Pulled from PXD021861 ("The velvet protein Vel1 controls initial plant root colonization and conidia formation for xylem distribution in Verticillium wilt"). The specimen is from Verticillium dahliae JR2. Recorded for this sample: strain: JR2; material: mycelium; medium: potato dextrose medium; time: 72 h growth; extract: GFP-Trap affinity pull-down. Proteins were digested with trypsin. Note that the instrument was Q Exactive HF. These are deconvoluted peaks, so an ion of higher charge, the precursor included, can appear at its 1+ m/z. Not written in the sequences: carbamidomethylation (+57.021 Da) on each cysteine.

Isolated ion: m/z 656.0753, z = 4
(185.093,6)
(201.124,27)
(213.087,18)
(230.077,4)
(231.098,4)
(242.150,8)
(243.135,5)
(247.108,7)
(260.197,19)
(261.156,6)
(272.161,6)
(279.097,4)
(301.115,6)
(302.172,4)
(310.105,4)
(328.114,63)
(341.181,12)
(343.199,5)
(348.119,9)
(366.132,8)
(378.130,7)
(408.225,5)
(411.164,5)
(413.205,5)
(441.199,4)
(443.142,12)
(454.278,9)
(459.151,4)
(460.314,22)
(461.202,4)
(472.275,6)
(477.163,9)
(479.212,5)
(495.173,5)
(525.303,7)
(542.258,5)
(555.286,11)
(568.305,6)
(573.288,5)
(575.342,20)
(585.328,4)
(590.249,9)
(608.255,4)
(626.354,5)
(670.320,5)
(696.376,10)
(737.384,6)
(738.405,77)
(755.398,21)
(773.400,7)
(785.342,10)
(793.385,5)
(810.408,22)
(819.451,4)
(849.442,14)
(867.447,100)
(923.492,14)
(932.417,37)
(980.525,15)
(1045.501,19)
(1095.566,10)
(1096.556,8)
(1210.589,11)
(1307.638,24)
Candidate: SLTGLATELQANDPDDIEYDSIIK
Estimated confidence: very high
Elemental formula: C113H181N27O44 | Share of listed intensity explained: 70% | Cleavages seen: 13 of 23 | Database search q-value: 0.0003 | Order not shown by the fragments: S1-L2, G4-L5, A6-E8, L9-D13, S21-I22, I23-K24
What each peak is: y2 at 260.197, y4 at 460.314, y5 at 575.342, y6 at 738.405, y7 at 867.447, y8 at 980.525, y9 at 1095.566, y10 at 1210.589, y11 at 1307.638, b2 at 201.124, b3 at 302.172, b5 at 472.275, b8 at 773.400, y7-18 at 849.442, b4-18 at 341.181, b6-18 at 525.303, b7-18 at 626.354, b8-18 at 755.398, internal DP-28 at 185.093, internal DP at 213.087, internal ND at 230.077, internal TE at 231.098, internal LQ at 242.150, internal EL at 243.135, internal LTG at 272.161, internal YD at 279.097, internal AND at 301.115, internal DPD at 328.114, internal TGLA at 343.199, internal YDS-18 at 348.119, internal YDS at 366.132, internal PDDI at 441.199, internal DPDD at 443.142, internal YDSI at 479.212, internal EYDS at 495.173